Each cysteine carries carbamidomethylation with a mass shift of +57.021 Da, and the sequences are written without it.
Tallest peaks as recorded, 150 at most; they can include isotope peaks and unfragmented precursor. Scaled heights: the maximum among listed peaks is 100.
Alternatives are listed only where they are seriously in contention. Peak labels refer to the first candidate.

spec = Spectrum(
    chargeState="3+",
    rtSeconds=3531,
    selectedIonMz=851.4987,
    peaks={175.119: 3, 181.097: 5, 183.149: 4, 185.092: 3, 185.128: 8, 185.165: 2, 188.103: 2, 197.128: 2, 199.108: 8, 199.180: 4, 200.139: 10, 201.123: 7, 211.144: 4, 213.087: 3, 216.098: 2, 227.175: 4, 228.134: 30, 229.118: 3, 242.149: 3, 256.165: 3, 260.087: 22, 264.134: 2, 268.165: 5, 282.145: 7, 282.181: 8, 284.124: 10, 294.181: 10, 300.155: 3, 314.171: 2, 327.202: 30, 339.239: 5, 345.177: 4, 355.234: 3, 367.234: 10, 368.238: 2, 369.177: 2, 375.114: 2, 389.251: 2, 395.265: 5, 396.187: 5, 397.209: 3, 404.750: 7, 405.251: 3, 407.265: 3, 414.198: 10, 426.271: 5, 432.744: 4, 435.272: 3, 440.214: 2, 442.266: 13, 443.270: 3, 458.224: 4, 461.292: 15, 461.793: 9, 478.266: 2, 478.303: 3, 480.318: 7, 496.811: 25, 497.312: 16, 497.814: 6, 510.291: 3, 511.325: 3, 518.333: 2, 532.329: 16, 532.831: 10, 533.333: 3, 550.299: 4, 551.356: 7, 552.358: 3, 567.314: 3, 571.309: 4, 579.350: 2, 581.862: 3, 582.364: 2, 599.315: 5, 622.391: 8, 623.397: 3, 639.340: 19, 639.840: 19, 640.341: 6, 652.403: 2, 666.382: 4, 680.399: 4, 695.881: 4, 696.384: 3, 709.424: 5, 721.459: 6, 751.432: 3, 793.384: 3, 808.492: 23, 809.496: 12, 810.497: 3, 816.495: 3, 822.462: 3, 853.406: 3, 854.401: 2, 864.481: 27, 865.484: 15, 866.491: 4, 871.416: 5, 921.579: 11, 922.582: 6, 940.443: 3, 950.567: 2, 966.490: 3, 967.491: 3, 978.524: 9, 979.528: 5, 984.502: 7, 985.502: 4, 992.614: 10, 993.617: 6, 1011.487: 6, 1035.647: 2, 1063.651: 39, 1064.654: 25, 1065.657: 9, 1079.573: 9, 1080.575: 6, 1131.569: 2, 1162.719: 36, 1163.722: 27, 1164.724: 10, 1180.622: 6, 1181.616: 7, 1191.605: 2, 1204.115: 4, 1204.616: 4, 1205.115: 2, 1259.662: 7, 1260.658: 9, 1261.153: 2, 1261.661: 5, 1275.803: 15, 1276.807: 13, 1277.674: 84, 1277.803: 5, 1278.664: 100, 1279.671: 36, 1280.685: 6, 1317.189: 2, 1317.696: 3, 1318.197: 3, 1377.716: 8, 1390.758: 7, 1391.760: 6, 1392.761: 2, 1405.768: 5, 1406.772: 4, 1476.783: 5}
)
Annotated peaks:
y2 +FK 294.181
y3 +I 407.265
y4 +A 478.303
y5 +T 579.350
y6 +S 666.382
y8 +PT 864.481
y8++ 432.744
y9 +N 978.524
y10 +T 1079.573
y11 +T 1180.622
y12 +P 1277.674
y12++ 639.340
y13 +I 1390.758
y13++ 695.881
b4 442.266
b6 +PL 652.403
b7 +G 709.424
b8 +V 808.492
b8++ 404.750
b9 +I 921.579
b9++ 461.292
b10 +A 992.614
b10++ 496.811
b11 +A 1063.651
b11++ 532.329
b12 +V 1162.719
b12++ 581.862
b13 +I 1275.803
y3-H2O 389.251
y12-H2O 1259.662
y12-NH3 1260.658
int. PT-H2O 181.097
int. PL-CO 183.149
int. IA 185.128
int. TN-CO 188.103
int. PT 199.108
int. PL 211.144
int. TN 216.098
int. AAV 242.149
int. IAA 256.165
int. PLG 268.165
int. PTT-H2O 282.145
int. PTT 300.155
int. IAE 314.171
int. VIAA 355.234
int. PLGV 367.234
int. EPLG 397.209
int. PTTN 414.198
int. PTSTA 458.224
int. PLGVI 480.318
int. PLGVIA 551.356
int. PTSTAI 571.309
int. PLGV isotope 368.238
b8++ isotope 405.251
b4 isotope 443.270
b9++ isotope 461.793
b10++ isotope 497.312
b10++ 2nd isotope 497.814
b11++ isotope 532.831
b11++ 2nd isotope 533.333
int. PLGVIA isotope 552.358
b12++ isotope 582.364
y12++ isotope 639.840
y12++ 2nd isotope 640.341
y13++ isotope 696.384
b8 isotope 809.496
b8 2nd isotope 810.497
y8 isotope 865.484
y8 2nd isotope 866.491
b9 isotope 922.582
y9 isotope 979.528
b10 isotope 993.617
b11 isotope 1064.654
b11 2nd isotope 1065.657
y10 isotope 1080.575
b12 isotope 1163.722
b12 2nd isotope 1164.724
y11 isotope 1181.616
y12-NH3 isotope 1261.661
b13 isotope 1276.807
b13 2nd isotope 1277.803
y13 isotope 1391.760
y13 2nd isotope 1392.761
Plausible peptides: {"KIAEPLGVIAAVIPTTNPTSTAIFK": "99%"}
PTMs: none; Chemical formula: C118H198N28O34; Precursor mass error: +4.6 ppm; Matched intensity: 63%; Bonds covered: 18 of 24; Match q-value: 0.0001; Protein match: Aldehyde-alcohol dehydrogenase (Cthe_0423, A3DCI2); Residues: 107-131; Taxon: Acetivibrio thermocellus; Precursor neutral mass: 2551.474 Da; Order not fixed by the main ion series: K1-E4, P5-L6, P18-T19, F24-K25

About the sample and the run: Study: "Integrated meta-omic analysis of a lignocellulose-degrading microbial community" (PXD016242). The sample: organism: SEM1b microbial consortium (Ruminiclostridium thermocellum, Coprothermobacter proteolyticus, Methanothermobacter thermautotrophicus and others); material: cells from culture; medium: spruce cellulose medium; time: 23 h. The proteins underwent trypsin digestion. For these measurements the instrument was Q Exactive and fragmentation was done by HCD.